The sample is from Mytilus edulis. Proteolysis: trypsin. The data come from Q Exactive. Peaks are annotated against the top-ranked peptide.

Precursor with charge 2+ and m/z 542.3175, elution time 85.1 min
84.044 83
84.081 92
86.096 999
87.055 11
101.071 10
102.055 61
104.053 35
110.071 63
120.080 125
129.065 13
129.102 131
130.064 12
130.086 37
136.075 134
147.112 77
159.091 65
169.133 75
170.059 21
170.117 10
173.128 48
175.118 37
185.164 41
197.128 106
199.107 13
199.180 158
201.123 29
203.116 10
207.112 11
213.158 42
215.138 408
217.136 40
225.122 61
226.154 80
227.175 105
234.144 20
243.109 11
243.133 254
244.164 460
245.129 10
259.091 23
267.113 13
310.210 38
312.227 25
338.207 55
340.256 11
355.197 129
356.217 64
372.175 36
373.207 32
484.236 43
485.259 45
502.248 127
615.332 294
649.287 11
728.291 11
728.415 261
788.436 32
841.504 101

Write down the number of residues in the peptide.
The peptide is 9 residues long.

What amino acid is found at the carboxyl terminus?
K = lysine.

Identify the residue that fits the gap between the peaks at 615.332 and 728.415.
The distance between the peaks is 113.083, which fits the residue mass of leucine or isoleucine (L/I), 113.084.

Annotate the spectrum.
147.112 (y1); 244.164 (y2); 373.207 (y3); 502.248 (y4); 615.332 (y5); 728.415 (y6); 841.504 (y7); 243.133 (b2); 356.217 (b3); 129.102 (y1-18); 130.086 (y1-17); 226.154 (y2-18); 355.197 (y3-18); 484.236 (y4-18); 225.122 (b2-18); 338.207 (b3-18); 102.055 (a1); 215.138 (a2); 199.180 (internal-LI-28); 227.175 (internal-LI); 259.091 (internal-EE); 340.256 (internal-LII); 372.175 (internal-IEE); 485.259 (internal-IIEE); 84.044 (E-18 immonium); 84.081 (K-17 immonium); 86.096 (L/I immonium)

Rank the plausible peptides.
ELIIIEEPK, probability 0.99

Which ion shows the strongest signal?
m/z 86.096 corresponds to L/I immonium, i.e. the immonium ion of leucine or isoleucine.

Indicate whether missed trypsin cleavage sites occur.
None.

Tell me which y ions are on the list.
y1, y2, y3, y4, y5, y6 and y7.

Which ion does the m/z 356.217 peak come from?
The peak at m/z 356.217 is b3: the first 3 residues (ELI), charge 1+.